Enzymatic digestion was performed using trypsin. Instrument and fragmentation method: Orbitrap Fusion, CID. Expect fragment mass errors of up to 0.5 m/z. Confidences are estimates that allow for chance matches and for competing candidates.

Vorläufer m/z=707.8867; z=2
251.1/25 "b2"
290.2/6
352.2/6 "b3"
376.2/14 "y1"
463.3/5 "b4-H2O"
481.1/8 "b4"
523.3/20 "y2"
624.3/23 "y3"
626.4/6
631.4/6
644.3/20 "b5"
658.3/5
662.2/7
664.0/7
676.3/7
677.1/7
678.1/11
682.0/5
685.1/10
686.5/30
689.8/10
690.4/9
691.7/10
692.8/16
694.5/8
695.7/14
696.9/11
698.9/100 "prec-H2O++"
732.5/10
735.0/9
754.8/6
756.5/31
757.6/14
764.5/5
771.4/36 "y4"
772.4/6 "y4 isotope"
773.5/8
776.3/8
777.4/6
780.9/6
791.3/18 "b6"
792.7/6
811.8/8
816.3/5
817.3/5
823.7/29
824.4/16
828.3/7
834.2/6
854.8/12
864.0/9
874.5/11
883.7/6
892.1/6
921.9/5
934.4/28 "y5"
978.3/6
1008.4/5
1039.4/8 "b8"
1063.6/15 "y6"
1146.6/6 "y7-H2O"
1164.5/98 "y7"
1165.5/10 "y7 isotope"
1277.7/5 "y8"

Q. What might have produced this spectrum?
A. HLTEYFTFK(tmt) (0.90)

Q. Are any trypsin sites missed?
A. The peptide contains none.

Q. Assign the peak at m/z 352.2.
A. Peak m/z 352.2 -> b3: the first 3 residues (HLT), charge 1+.